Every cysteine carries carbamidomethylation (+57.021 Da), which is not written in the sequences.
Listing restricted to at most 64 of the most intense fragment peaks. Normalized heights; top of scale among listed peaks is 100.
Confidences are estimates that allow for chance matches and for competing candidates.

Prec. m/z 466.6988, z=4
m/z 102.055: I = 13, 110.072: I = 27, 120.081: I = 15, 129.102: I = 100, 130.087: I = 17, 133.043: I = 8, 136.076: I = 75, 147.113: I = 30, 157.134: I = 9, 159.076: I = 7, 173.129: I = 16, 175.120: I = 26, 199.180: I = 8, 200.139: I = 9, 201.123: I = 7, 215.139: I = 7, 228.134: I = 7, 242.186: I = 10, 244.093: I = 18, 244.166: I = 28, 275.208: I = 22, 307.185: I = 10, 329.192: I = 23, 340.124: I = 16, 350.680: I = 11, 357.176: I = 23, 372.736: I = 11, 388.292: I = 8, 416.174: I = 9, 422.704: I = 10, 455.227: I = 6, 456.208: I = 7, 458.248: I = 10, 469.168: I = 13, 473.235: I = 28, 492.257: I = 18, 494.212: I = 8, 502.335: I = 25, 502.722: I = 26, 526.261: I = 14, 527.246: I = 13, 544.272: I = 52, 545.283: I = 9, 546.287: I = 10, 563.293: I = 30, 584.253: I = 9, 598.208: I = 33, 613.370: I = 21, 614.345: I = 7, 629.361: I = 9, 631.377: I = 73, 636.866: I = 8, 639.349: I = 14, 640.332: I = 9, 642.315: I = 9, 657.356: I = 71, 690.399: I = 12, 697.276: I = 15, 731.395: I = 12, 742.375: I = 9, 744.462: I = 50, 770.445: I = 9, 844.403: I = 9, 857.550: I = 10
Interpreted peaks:
y1 +R 175.120
y3 +PG 329.192
y4 +Y 492.257
y5 +A 563.293
y6 2+ +H 350.680
y8 +GS 844.403
y8 2+ 422.704
y9 2+ +C 502.722
y10 2+ +Y 584.253
b3 +DSH 340.124
b4 +E 469.168
b5 +E 598.208
b6 +V 697.276
y9-NH3 2+ 494.212
E immonium 102.055
H immonium 110.072
C(cam) immonium 133.043
Y immonium 136.076
Top candidate: DSHEEVYCGSHAYPGR (prob. 99%)
Mods: only the fixed ones | Error: +1.0 ppm | Matched intensity: 30% | Observed mass: 1862.766 Da

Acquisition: The sample under study is from Dreissena rostriformis bugensis. Digested with trypsin. The mass spectrometer was Q Exactive HF-X.